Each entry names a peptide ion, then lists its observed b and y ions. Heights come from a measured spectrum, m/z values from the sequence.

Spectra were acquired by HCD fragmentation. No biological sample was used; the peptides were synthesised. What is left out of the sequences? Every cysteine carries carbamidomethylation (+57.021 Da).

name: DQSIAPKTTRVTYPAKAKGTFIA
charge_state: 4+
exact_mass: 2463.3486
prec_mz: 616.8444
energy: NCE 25
mz: [203.139, 244.093, 331.125, 418.255, 444.209, 502.300, 515.246, 583.832, 618.360, 636.372, 650.711, 674.390, 705.723, 707.409, 712.084, 731.388, 740.394, 741.095, 754.746, 792.441, 815.433]
ab: [9, 44, 11, 2, 2, 2, 3, 25, 2, 2, 19, 47, 3, 4, 35, 7, 3, 100, 51, 27, 4]
ann: ["y2+", "b2+", "b3+", "y8++", "b4+", "y10++", "b5+", "y11++", "y17+++", "y6+", "y18+++", "y19+++", "b20+++", "y7+", "y20+++", "b13++", "b7+", "y21+++", "b21+++", "b22+++", "b15++"]

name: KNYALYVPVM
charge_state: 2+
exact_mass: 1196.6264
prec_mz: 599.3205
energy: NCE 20
mz: [150.058, 243.145, 249.127, 346.180, 377.200, 406.208, 426.734, 445.248, 475.261, 477.246, 524.795, 590.330, 608.311, 721.395, 753.393, 852.461, 949.514, 955.496, 1048.583]
ab: [20, 1, 3, 98, 1, 1, 8, 12, 27, 2, 6, 10, 3, 1, 14, 100, 1, 1, 21]
ann: ["y1+", "b2+", "y2+", "y3+", "b6++", "b3+", "b7++", "y4+", "b8++", "b4+", "b9++", "b5+", "y5+", "y6+", "b6+", "b7+", "b8+", "y8+", "b9+"]

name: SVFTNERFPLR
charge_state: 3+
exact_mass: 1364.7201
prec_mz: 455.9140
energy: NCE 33
mz: [175.119, 187.108, 288.203, 334.176, 344.716, 385.256, 409.238, 466.259, 516.783, 532.324, 590.317, 639.851]
ab: [12, 6, 1, 1, 4, 3, 1, 4, 17, 4, 100, 2]
ann: ["y1+", "b2+", "y2+", "b3+", "y5++", "y3+", "y6++", "y7++", "y8++", "y4+", "y9++", "y10++"]

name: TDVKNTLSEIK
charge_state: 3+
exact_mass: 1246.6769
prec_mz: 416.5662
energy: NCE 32
mz: [147.113, 217.082, 238.639, 260.197, 295.181, 316.150, 330.172, 345.705, 389.239, 444.245, 466.774, 476.271, 516.308, 558.288, 573.822, 589.356, 659.336, 690.403, 772.420, 804.446, 932.541]
ab: [49, 73, 1, 75, 1, 3, 12, 1, 6, 3, 20, 100, 6, 12, 4, 14, 22, 11, 2, 26, 6]
ann: ["y1+", "b2+", "y4++", "y2+", "y5++", "b3+", "b6++", "y6++", "y3+", "b4+", "y8++", "y4+", "y9++", "b5+", "y10++", "y5+", "b6+", "y6+", "b7+", "y7+", "y8+"]

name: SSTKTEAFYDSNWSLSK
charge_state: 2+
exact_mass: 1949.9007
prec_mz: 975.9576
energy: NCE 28
mz: [147.113, 234.145, 347.229, 404.214, 434.261, 505.262, 620.340, 634.304, 705.341, 821.415, 838.402, 852.410, 888.926, 936.442, 1015.473, 1099.505, 1130.500, 1246.574, 1317.611, 1446.654, 1547.701]
ab: [14, 55, 17, 16, 66, 42, 14, 61, 62, 66, 46, 57, 47, 84, 15, 100, 34, 100, 81, 58, 64]
ann: ["y1+", "y2+", "y3+", "b4+", "y4+", "b5+", "y5+", "b6+", "b7+", "y7+", "y14++", "b8+", "y15++", "y8+", "b9+", "y9+", "b10+", "y10+", "y11+", "y12+", "y13+"]

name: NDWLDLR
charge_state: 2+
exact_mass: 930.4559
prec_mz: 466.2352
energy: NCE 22
mz: [175.119, 230.077, 288.203, 351.700, 403.230, 409.214, 416.156, 516.314, 529.241, 644.267, 702.393, 817.420]
ab: [6, 57, 39, 11, 49, 4, 37, 92, 4, 3, 100, 14]
ann: ["y1+", "b2+", "y2+", "y5++", "y3+", "y6++", "b3+", "y4+", "b4+", "b5+", "y5+", "y6+"]

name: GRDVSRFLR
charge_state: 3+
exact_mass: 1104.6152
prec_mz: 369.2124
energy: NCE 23
mz: [175.119, 214.130, 218.139, 288.203, 329.157, 336.183, 339.706, 389.240, 409.717, 428.225, 435.271, 446.754, 466.259, 515.257]
ab: [11, 5, 2, 6, 47, 14, 3, 100, 6, 11, 21, 37, 22, 3]
ann: ["y1+", "b2+", "y3++", "y2+", "b3+", "b6++", "y5++", "y6++", "b7++", "b4+", "y3+", "y7++", "b8++", "b5+"]

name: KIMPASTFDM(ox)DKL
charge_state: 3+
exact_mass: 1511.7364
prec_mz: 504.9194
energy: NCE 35
mz: [132.102, 187.117, 235.643, 242.186, 260.197, 319.147, 373.227, 375.224, 392.681, 438.736, 443.205, 470.280, 522.259, 541.317, 570.766, 628.349, 637.286, 729.396, 784.355, 885.402, 972.434]
ab: [39, 2, 2, 12, 34, 4, 100, 26, 15, 5, 3, 29, 33, 47, 2, 21, 77, 16, 39, 9, 5]
ann: ["y1+", "b3++", "b4++", "b2+", "y2+", "y5++", "b3+", "y3+", "y6++", "b8++", "y7++", "b4+", "y4+", "b5+", "y10++", "b6+", "y5+", "b7+", "y6+", "y7+", "y8+"]

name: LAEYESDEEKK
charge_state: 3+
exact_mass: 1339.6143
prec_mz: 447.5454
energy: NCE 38
mz: [147.113, 185.128, 275.208, 314.171, 368.180, 404.250, 477.234, 514.233, 533.293, 648.320, 735.352, 864.395, 1027.458]
ab: [48, 57, 71, 11, 5, 22, 7, 7, 30, 24, 100, 66, 34]
ann: ["y1+", "b2+", "y2+", "b3+", "y6++", "y3+", "b4+", "y8++", "y4+", "y5+", "y6+", "y7+", "y8+"]

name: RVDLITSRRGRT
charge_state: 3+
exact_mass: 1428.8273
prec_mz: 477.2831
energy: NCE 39
mz: [120.066, 186.106, 256.177, 333.188, 371.204, 471.280, 484.288, 489.289, 549.331, 577.841, 597.372, 637.370, 785.452]
ab: [9, 2, 4, 6, 100, 47, 78, 3, 8, 12, 23, 5, 4]
ann: ["y1+", "b3++", "b2+", "y3+", "b3+", "b8++", "b4+", "y4+", "b9++", "b10++", "b5+", "y11++", "b7+"]

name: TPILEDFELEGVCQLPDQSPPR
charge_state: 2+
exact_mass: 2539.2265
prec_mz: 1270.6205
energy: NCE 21
mz: [369.224, 456.257, 584.315, 669.345, 796.395, 909.479, 945.456, 1037.537, 1058.540, 1171.570, 1187.583, 1197.568, 1244.604, 1343.673, 1353.658, 1482.701, 1595.785, 1631.762, 1744.846]
ab: [35, 20, 5, 7, 100, 24, 9, 10, 10, 6, 26, 45, 10, 33, 27, 14, 9, 6, 52]
ann: ["y3+", "y4+", "y5+", "b6+", "y7+", "y8+", "b8+", "y9+", "b9+", "y20++", "b10+", "y10+", "b11+", "b12+", "y12+", "y13+", "y14+", "b14+", "b15+"]

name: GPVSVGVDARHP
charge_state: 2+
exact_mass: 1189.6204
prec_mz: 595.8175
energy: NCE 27
mz: [116.071, 155.081, 253.130, 254.150, 341.182, 409.231, 425.730, 440.250, 469.246, 469.756, 480.268, 497.272, 518.780, 538.286, 567.307, 595.295, 694.363, 711.367, 751.385, 850.453, 937.485, 938.505, 1036.553, 1075.564]
ab: [16, 26, 5, 19, 16, 3, 2, 13, 25, 11, 22, 5, 8, 59, 5, 52, 12, 5, 100, 24, 41, 21, 10, 13]
ann: ["y1+", "b2+", "y2+", "b3+", "b4+", "y3+", "y8++", "b5+", "y9++", "b10++", "y4+", "b6+", "y10++", "b11++", "y11++", "y5+", "y6+", "b8+", "y7+", "y8+", "y9+", "b10+", "y10+", "b11+"]

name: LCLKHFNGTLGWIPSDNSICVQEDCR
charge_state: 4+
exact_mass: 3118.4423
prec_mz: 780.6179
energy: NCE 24
mz: [175.119, 274.122, 335.150, 354.142, 450.177, 483.692, 579.219, 592.816, 621.327, 681.004, 707.278, 714.366, 770.908, 790.327, 806.346, 920.464, 966.377, 977.486, 1021.002, 1077.544, 1079.461, 1157.559, 1540.809]
ab: [5, 9, 19, 5, 11, 18, 22, 12, 11, 23, 55, 32, 100, 32, 40, 13, 88, 9, 33, 17, 11, 8, 11]
ann: ["y1+", "b2+", "y2+", "y5++", "y3+", "y7++", "y4+", "b10++", "b11++", "b18+++", "y5+", "b12++", "b13++", "y13++", "y6+", "b16++", "y7+", "b17++", "b18++", "b19++", "y8+", "b20++", "b13+"]

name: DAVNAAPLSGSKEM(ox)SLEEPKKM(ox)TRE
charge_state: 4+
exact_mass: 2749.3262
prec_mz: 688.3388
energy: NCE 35
mz: [148.060, 187.071, 286.140, 400.183, 405.209, 453.247, 471.220, 517.769, 552.245, 639.310, 666.987, 680.340, 682.348, 704.682, 733.704, 737.033, 752.394, 760.712, 784.391, 808.435, 820.387, 822.405, 905.487, 927.950, 956.461, 999.977, 1034.530, 1056.519, 1105.046]
ab: [43, 100, 25, 9, 10, 39, 21, 7, 10, 12, 21, 26, 18, 13, 6, 89, 6, 29, 12, 8, 9, 16, 24, 5, 15, 24, 7, 10, 26]
ann: ["y1+", "b2+", "b3+", "b4+", "y3+", "y7++", "b5+", "y8++", "y4+", "b7+", "y17+++", "y5+", "y11++", "y18+++", "b21+++", "y19+++", "b8+", "y20+++", "y21+++", "y6+", "y13++", "y22+++", "y7+", "y15++", "y16++", "y17++", "y8+", "y18++", "y19++"]